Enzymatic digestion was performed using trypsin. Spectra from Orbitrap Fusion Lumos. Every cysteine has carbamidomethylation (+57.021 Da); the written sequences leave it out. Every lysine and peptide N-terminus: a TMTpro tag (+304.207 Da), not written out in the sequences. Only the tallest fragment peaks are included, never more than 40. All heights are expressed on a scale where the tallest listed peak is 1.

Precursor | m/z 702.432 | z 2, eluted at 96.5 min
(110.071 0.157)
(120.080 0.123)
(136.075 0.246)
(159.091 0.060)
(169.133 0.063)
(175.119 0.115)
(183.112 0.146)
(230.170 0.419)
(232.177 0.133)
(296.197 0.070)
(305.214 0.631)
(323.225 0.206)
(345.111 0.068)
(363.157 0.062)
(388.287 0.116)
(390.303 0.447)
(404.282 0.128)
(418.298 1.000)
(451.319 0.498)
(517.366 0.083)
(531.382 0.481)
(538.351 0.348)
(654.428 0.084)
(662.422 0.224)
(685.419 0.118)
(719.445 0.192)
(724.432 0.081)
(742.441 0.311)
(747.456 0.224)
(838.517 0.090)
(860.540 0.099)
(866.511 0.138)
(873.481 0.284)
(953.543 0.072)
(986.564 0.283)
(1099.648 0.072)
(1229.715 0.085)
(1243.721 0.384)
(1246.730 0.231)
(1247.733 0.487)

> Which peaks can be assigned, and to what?
120.08 -> F immonium; 305.21 -> cleaved tag; 390.30 -> a_1; 418.30 -> b_1; 451.32 -> y_1; 531.38 -> b_2; 538.35 -> y_2; 662.42 -> b_3; 685.42 -> y_3; 719.45 -> b_4; 724.43 -> y_4-H2O; 742.44 -> y_4; 838.52 -> a_5; 866.51 -> b_5; 873.48 -> y_5; 953.54 -> b_6; 986.56 -> y_6

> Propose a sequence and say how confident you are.
IIMGFSK - near certain

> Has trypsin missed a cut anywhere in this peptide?
No missed sites.

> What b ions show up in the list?
b1, b2, b3, b4, b5 and b6.

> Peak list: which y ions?
y1, y2, y3, y4, y5 and y6.

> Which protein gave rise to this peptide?
Very-long-chain 3-oxoacyl-CoA reductase (Hsd17b12, O70503), residues 293 to 299.